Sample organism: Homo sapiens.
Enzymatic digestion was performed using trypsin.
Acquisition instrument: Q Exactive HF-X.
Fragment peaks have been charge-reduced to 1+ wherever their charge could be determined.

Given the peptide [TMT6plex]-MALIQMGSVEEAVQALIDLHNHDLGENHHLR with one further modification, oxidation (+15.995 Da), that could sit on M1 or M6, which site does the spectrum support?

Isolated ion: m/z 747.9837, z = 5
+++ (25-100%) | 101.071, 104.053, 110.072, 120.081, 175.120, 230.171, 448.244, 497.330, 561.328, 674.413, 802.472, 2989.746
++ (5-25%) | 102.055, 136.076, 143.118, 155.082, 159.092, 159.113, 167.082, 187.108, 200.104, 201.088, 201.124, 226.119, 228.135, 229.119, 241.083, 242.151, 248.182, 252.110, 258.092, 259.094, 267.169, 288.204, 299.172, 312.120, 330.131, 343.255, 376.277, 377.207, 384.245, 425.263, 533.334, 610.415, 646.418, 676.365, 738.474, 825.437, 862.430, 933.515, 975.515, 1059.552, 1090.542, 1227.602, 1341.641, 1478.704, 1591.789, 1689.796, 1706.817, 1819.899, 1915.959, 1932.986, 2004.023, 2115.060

The modified residue is M1: [TMT6plex]-M[Oxidation]ALIQMGSVEEAVQALIDLHNHDLGENHHLR. A modification at M1 accounts for b3 at 561.328, b4 at 674.413 and b5 at 802.472, whereas one at M6 does not.

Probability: 0.99
Peak identities: imm. Q at 101.071, imm. E at 102.055, imm. M at 104.053, imm. H at 110.072, internal SV-CO at 159.113, y1 at 175.120, internal SV at 187.108, internal QA at 200.104, internal EA at 201.088, internal VE-CO at 201.124, internal VQ at 228.135, internal VE at 229.119, whole tag at 230.171, internal EE-H2O at 241.083, internal IQ at 242.151, internal HN at 252.110, internal EE at 259.094, y2 at 288.204, internal AVQ at 299.172, internal EEA-H2O at 312.120, internal EEA at 330.131, b1 at 377.207, b2-CH4SO at 384.245, y3 at 425.263, b2 at 448.244, b3-CH4SO at 497.330, a3 at 533.334, b3 at 561.328, b4-CH4SO at 610.415, a4 at 646.418, b4 at 674.413, y5 at 676.365, b5-CH4SO at 738.474, b5 at 802.472, y7 at 862.430, b6 at 933.515, y8 at 975.515, b8-H2O at 1059.552, y9 at 1090.542, y10 at 1227.602, y11 at 1341.641, y12 at 1478.704, y13 at 1591.789, y14-NH3 at 1689.796, y14 at 1706.817, y15 at 1819.899, y16-NH3 at 1915.959, y16 at 1932.986, y17 at 2004.023, y18-NH3 at 2115.060